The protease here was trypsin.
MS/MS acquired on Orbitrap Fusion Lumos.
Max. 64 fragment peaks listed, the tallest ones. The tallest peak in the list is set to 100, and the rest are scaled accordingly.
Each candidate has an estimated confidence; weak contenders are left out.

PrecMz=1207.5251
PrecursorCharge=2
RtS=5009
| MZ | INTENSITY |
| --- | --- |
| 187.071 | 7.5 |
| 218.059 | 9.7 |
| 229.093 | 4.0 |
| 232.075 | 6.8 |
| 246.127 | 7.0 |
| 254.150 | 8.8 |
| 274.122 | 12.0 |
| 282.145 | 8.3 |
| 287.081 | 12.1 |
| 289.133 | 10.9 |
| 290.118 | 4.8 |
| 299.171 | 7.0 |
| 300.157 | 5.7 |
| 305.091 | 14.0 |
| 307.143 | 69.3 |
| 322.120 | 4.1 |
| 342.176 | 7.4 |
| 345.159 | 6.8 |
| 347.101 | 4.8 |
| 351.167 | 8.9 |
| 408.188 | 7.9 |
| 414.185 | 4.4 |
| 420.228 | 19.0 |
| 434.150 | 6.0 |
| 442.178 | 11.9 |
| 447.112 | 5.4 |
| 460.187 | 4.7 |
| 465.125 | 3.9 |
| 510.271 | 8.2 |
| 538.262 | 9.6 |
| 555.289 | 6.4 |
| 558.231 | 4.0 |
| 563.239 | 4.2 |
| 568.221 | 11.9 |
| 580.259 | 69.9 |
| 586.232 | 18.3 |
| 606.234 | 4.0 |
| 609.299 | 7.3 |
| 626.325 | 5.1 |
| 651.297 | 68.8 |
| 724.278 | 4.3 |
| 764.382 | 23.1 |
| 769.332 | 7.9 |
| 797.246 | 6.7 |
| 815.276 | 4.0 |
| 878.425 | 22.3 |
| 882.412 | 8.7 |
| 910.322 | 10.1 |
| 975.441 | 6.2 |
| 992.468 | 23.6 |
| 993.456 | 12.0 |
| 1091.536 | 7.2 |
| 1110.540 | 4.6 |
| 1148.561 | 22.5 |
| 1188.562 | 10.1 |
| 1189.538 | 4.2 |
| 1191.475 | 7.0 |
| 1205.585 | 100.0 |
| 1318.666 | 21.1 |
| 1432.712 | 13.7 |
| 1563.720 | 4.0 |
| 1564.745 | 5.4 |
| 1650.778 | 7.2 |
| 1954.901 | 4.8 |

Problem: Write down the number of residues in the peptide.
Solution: Residue count: 22.

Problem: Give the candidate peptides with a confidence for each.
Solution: EGIC(cam)GSC(cam)SMNIGGVNNLAC(cam)IC(cam)K
Est. probability: 99%

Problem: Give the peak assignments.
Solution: b_2 at 187.071 | int(C(cam)G) at 218.059 | int(NN) at 229.093 | int(AC(cam)) at 232.075 | int(IC(cam)-CO) at 246.127 | int(IC(cam)) at 274.122 | b_3-H2O at 282.145 | int(C(cam)GS-H2O) at 287.081 | y_2-H2O at 289.133 | y_2-NH3 at 290.118 | int(NLA) at 299.171 | b_3 at 300.157 | int(C(cam)GS) at 305.091 | y_2 at 307.143 | int(NNL) at 342.176 | int(LAC(cam)) at 345.159 | y_3 at 420.228 | b_4-H2O at 442.178 | b_4 at 460.187 | int(C(cam)GSC(cam)) at 465.125 | y_4-NH3 at 563.239 | y_4 at 580.259 | b_6-H2O at 586.232 | y_5 at 651.297 | y_6 at 764.382 | y_7 at 878.425 | y_8-NH3 at 975.441 | y_8 at 992.468 | y_9 at 1091.536 | y_10 at 1148.561 | y_11-NH3 at 1188.562 | b_11-H2O at 1191.475 | y_11 at 1205.585 | y_12 at 1318.666 | y_13 at 1432.712 | y_15 at 1650.778

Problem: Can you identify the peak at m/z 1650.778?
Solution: Ion y_15 is the peak at m/z 1650.778: the last 15 residues (SMNIGGVNNLACICK), charge 1+.

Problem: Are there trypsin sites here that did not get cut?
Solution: No site was missed.

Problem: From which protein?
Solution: Succinate dehydrogenase [ubiquinone] iron-sulfur subunit, mitochondrial (g.18383, A0A1B6GN00, Cuerna arida), residues 59 to 80; number of other genes with the same peptide: 1.